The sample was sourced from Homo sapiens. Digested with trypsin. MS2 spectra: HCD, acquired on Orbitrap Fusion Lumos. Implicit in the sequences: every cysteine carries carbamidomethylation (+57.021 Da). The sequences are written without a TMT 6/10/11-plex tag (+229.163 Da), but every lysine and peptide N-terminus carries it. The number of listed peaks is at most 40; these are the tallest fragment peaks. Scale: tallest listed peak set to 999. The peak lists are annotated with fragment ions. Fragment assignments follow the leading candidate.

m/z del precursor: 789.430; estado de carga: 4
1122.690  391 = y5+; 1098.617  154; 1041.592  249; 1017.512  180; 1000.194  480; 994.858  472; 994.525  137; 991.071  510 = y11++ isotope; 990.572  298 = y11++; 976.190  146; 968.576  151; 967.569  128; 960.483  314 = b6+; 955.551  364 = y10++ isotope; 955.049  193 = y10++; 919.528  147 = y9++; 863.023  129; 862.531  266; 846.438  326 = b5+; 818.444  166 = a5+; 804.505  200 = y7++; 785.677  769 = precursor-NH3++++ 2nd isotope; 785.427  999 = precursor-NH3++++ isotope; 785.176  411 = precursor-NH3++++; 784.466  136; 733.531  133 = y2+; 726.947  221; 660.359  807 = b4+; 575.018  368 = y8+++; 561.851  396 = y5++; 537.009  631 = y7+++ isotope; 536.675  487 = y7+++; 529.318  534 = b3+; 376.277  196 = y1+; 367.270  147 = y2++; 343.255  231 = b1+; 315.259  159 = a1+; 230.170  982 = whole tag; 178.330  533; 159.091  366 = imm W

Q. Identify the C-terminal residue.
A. Lysine, symbol K.

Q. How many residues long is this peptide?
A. It contains 19 residues.

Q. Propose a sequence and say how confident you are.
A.
1) LGEMWNNTAADDKQPYEKK (prob. 99%)

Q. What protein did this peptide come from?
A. High mobility group protein B1 (HMGB1, P09429), residues 129 to 147.